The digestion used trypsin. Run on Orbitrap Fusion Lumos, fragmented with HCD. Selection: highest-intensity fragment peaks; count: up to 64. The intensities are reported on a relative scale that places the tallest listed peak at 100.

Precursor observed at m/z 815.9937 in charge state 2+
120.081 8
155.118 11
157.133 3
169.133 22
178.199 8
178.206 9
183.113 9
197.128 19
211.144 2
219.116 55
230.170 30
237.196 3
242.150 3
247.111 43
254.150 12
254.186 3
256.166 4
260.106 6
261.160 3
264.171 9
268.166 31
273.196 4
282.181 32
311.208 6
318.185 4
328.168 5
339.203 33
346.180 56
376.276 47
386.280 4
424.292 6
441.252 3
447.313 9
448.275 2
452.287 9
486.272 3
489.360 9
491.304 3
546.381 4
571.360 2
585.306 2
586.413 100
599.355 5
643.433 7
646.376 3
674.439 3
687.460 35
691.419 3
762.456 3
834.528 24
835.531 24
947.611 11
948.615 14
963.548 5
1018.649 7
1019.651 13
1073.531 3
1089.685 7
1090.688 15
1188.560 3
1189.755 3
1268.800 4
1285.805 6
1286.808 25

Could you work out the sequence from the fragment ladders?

Charge 2+ and m/z 815.9937 put the neutral mass of the precursor at 1629.973 Da.

Reading the y ions from the C-terminus, with water plus a proton (19.018) as the start:
y1 376.276: +357.258 = K(+229.16)
y2 489.360: +113.084 = L/I
y3 586.413: +97.053 = P
y4 687.460: +101.047 = T
y5 834.528: +147.068 = F
y6 947.611: +113.083 = L/I
y7 1018.649: +71.038 = A
y8 1089.685: +71.036 = A
y10 1285.805: +196.120 = perhaps P + V (order unknown)
Subtracting the last y ion from MH+: 345.18 = a gap (residues unknown)

b ladder, starting at 1.007 for a proton, read from the N-terminus:
b2 247.111: +246.104 = perhaps M(+15.99) + V (order unknown)
b3 346.180: +99.069 = V

These singly charged ions give only part of the sequence: <246.104>V<196.120>AALFTPLK(+229.16). L stands for leucine or isoleucine, which have the same mass.

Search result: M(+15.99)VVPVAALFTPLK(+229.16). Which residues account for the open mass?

M(+15.99)V accounts for the 246.104 gap (calc. 246.104).
PV accounts for the 196.120 gap (calc. 196.121).
Total: 1629.973 Da calculated, 1629.973 Da from the precursor.

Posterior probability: 99%
Annotated peaks:
586.413: y3
346.180: b3
219.116: a2
376.276: y1
247.111: b2
687.460: y4
339.203: internal PVAA
282.181: b3-CH4SO
268.166: internal PVA
230.170: tag ion
835.531: y5 13C
834.528: y5
169.133: internal VP-CO
197.128: internal VP
947.611: y6
452.287: internal PVAAL
183.113: b2-CH4SO
489.360: y2
120.081: imm. F
1018.649: y7
1089.685: y8
1285.805: y10
328.168: b3-H2O
599.355: internal PVAALF
256.166: internal AAL
318.185: a3
242.150: internal VAA
261.160: internal LF
211.144: internal PL